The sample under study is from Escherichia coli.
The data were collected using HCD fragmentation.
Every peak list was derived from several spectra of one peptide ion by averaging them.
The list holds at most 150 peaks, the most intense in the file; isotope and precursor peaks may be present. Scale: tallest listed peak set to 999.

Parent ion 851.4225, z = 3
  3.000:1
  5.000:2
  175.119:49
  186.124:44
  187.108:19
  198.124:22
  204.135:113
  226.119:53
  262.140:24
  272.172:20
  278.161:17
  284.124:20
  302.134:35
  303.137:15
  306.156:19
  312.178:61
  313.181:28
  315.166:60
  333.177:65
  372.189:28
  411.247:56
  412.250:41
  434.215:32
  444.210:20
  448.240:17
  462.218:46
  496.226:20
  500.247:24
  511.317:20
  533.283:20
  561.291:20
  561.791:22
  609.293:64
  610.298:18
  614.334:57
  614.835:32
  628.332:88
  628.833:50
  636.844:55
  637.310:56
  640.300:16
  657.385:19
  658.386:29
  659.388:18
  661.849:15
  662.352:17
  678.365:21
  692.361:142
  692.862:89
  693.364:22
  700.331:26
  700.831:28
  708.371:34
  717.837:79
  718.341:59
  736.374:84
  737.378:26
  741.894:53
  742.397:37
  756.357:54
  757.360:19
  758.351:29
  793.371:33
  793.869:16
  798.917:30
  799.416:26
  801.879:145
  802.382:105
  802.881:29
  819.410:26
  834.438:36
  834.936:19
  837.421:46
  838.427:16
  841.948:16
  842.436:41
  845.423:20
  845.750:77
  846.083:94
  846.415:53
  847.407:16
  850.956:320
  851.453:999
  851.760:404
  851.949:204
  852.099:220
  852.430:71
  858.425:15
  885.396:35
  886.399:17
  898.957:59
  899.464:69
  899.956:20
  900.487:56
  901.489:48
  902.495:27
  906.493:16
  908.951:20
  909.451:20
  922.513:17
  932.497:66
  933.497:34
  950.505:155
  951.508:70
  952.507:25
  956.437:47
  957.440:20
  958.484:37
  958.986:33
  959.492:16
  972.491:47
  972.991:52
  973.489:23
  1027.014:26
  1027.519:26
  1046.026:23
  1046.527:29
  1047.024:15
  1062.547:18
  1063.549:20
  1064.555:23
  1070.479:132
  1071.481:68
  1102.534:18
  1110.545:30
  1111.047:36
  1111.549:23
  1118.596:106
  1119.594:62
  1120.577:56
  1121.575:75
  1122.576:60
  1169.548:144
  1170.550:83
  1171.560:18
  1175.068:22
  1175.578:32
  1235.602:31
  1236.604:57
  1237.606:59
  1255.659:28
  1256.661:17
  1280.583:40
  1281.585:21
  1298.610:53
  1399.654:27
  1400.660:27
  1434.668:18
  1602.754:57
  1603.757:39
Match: (+57.02)-GKEQHVTIPAHQVNAEFFEEGK (about even) or GK(+57.02)EQHVTIPAHQVNAEFFEEGK (less likely) or GKE(+57.02)QHVTIPAHQVNAEFFEEGK (less likely)
The fragments leave the site open.
Source protein: Glutamine synthetase (glnA, P0A9C5)
Fragment annotation, taking the likeliest candidate:
y2 204.135
y3 333.177
y4 462.218
y5 609.293
y6 756.357
y7 885.396
y8 956.437
y9 1070.479
y10 1169.548
y12 1434.668
y12^2 717.837
y14 1602.754
y14^2 801.879
y15^2 858.425
y16^2 908.951
y17^2 958.484
y18^2 1027.014
b3 372.189
b4 500.247
b5 637.310
b6 736.374
b7 837.421
b8 950.505
b10 1118.596
b11 1255.659
b11^2 628.332
b12^2 692.361
b13^2 741.894
b14^2 798.917
b15^2 834.438
b16^2 898.957
b17^2 972.491
b18^2 1046.026
b19^2 1110.545
b20^2 1175.068
y2-H2O 186.124
y2-NH3 187.108
y3-H2O 315.166
y4-H2O 444.210
y11-NH3 1280.583
y11-H2O^2 640.300
y14-NH3^2 793.371
b2-NH3 226.119
b7-H2O 819.410
b8-H2O 932.497
a6 708.371
a8 922.513
precursor-H2O^3 845.423
precursor-NH3^3 845.750
int PAH 306.156
int PAHQ 434.215
int PAHQV 533.283
y5 M+1 610.298
b11^2 M+1 628.833
b12^2 M+1 692.862
b12^2 M+2 693.364
y12^2 M+1 718.341
b6 M+1 737.378
b13^2 M+1 742.397
y6 M+1 757.360
y14-NH3^2 M+1 793.869
b14^2 M+1 799.416
y14^2 M+1 802.382
y14^2 M+2 802.881
b15^2 M+1 834.936
b7 M+1 838.427
precursor-NH3^3 M+1 846.083
precursor-NH3^3 M+2 846.415
y7 M+1 886.399
b16^2 M+1 899.464
b16^2 M+2 899.956
y16^2 M+1 909.451
b8-H2O M+1 933.497
b8 M+1 951.508
b8 M+2 952.507
y8 M+1 957.440
y17^2 M+1 958.986
y17^2 M+2 959.492
b17^2 M+1 972.991
b17^2 M+2 973.489
y18^2 M+1 1027.519
b18^2 M+1 1046.527
b18^2 M+2 1047.024
y9 M+1 1071.481
b19^2 M+1 1111.047
b19^2 M+2 1111.549
b10 M+1 1119.594
y10 M+1 1170.550
y10 M+2 1171.560
b20^2 M+1 1175.578
b11 M+1 1256.661
y11-NH3 M+1 1281.585
y14 M+1 1603.757